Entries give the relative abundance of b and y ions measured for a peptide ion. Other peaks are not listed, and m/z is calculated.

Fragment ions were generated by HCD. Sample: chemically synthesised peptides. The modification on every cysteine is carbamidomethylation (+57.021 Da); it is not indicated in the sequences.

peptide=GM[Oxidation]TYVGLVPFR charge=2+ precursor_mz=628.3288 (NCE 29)
175.119 5 y(1)
205.064 30 b(2)
306.112 22 b(3)
322.187 2 y(2)
419.240 59 y(3)
469.175 5 b(4)
518.309 20 y(4)
568.244 5 b(5)
631.393 11 y(5)
688.414 100 y(6)
738.349 4 b(7)
787.482 63 y(7)
950.546 28 y(8)
1051.594 35 y(9)

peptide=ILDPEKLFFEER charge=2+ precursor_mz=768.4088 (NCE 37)
175.119 34 y(1)
227.175 19 b(2)
304.162 46 y(2)
342.202 12 b(3)
433.204 10 y(3)
439.255 1 b(4)
484.764 16 y(7)^2
549.285 5 y(8)^2
580.273 34 y(4)
597.811 38 y(9)^2
655.325 6 y(10)^2
696.393 2 b(6)
711.867 2 y(11)^2
727.341 92 y(5)
809.477 2 b(7)
840.425 100 y(6)
968.520 61 y(7)
1097.563 28 y(8)
1194.615 91 y(9)
1309.642 18 y(10)
1422.726 3 y(11)

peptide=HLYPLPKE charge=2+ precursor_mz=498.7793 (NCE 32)
148.060 4 y(1)
251.150 89 b(2)
256.137 4 b(4)^2
276.155 29 y(2)
373.208 100 y(3)
414.214 71 b(3)
486.292 6 y(4)
511.266 12 b(4)
583.345 22 y(5)
624.350 77 b(5)
721.403 3 b(6)
746.408 36 y(6)
859.492 8 y(7)

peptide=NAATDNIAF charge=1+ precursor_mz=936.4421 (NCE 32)
166.086 3 y(1)
186.087 100 b(2)
237.123 6 y(2)
257.124 87 b(3)
358.172 39 b(4)
473.199 55 b(5)
587.242 51 b(6)
700.326 46 b(7)
771.363 4 b(8)

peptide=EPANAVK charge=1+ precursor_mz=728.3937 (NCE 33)
147.113 33 y(1)
227.103 11 b(2)
246.181 37 y(2)
298.140 11 b(3)
317.218 52 y(3)
412.183 26 b(4)
431.261 59 y(4)
483.220 100 b(5)
502.298 33 y(5)
582.288 44 b(6)
599.351 85 y(6)

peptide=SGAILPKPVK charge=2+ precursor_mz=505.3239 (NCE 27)
145.061 13 b(2)
147.113 14 y(1)
216.098 44 b(3)
246.181 1 y(2)
284.694 2 y(5)^2
329.182 52 b(4)
341.237 5 y(6)^2
343.234 29 y(3)
397.779 15 y(7)^2
433.297 18 y(8)^2
442.266 16 b(5)
461.808 12 y(9)^2
471.329 5 y(4)
568.382 100 y(5)
681.466 60 y(6)
794.550 19 y(7)
863.535 5 b(9)
865.587 4 y(8)

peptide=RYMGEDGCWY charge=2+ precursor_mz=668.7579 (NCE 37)
182.081 39 y(1)
320.172 8 b(2)
368.160 11 y(2)
376.655 1 b(6)^2
451.212 20 b(3)
508.234 12 b(4)
637.276 37 b(5)
752.303 100 b(6)
809.325 60 b(7)
969.355 83 b(8)
1155.435 5 b(9)

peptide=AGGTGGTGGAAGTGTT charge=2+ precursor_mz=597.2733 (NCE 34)
120.066 100 y(1)
129.066 27 b(2)
186.087 38 b(3)
221.113 57 y(2)
278.135 8 y(3)
287.135 48 b(4)
344.156 26 b(5)
379.182 14 y(4)
401.178 19 b(6)
436.204 30 y(5)
502.226 11 b(7)
507.241 11 y(6)
559.247 6 b(8)
616.269 7 b(9)
687.306 24 b(10)
692.321 2 y(9)
758.343 14 b(11)
815.364 12 b(12)
916.412 3 b(13)
973.433 7 b(14)
1074.481 3 b(15)

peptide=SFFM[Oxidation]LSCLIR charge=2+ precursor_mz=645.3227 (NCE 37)
175.119 34 y(1)
235.108 43 b(2)
288.203 16 y(2)
382.176 18 b(3)
401.287 11 y(3)
529.212 4 b(4)
561.318 33 y(4)
648.350 81 y(5)
761.434 100 y(6)
908.469 21 y(7)
1055.538 11 y(8)

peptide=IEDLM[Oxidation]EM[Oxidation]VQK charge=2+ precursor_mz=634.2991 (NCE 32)
147.113 37 y(1)
243.134 100 b(2)
275.171 22 y(2)
358.161 89 b(3)
374.240 27 y(3)
399.180 4 y(6)^2
455.722 11 y(7)^2
471.245 7 b(4)
521.275 23 y(4)
618.280 7 b(5)
650.318 53 y(5)
747.323 5 b(6)
797.353 55 y(6)
894.358 4 b(7)
910.437 30 y(7)
1025.464 96 y(8)
1154.507 40 y(9)

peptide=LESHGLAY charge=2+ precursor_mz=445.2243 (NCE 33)
182.081 100 y(1)
243.134 4 b(2)
253.118 12 y(2)
262.627 1 b(5)^2
467.225 4 b(4)
524.246 28 b(5)
560.283 4 y(5)
637.330 19 b(6)
647.315 4 y(6)
708.367 11 b(7)
776.357 4 y(7)

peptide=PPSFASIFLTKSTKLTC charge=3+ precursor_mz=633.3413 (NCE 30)
179.048 100 y(1)
280.096 50 y(2)
469.752 32 y(8)^2
587.282 23 b(6)
595.334 23 b(11)^2
699.887 14 y(12)^2
700.366 45 b(7)
709.355 55 y(6)
808.939 18 y(14)^2
809.964 32 b(15)^2
837.450 27 y(7)
847.435 41 b(8)
852.455 32 y(15)^2
860.488 23 b(16)^2
900.982 77 y(16)^2
938.498 36 y(8)
960.519 18 b(9)

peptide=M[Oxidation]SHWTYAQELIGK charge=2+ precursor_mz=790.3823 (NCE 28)
147.113 40 y(1)
204.134 80 y(2)
317.218 40 y(3)
372.134 40 b(3)
430.302 20 y(4)
575.735 60 b(9)^2
673.349 100 y(11)^2
893.361 20 b(7)
921.504 20 y(8)
1022.552 80 y(9)
1150.462 40 b(9)
1208.631 60 y(10)
1263.546 40 b(10)
1376.630 20 b(11)

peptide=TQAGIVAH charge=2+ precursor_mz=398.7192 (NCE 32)
156.077 100 y(1)
227.114 64 y(2)
230.114 45 b(2)
301.151 4 b(3)
326.182 31 y(3)
358.172 1 b(4)
439.266 4 y(4)
496.288 18 y(5)
567.325 31 y(6)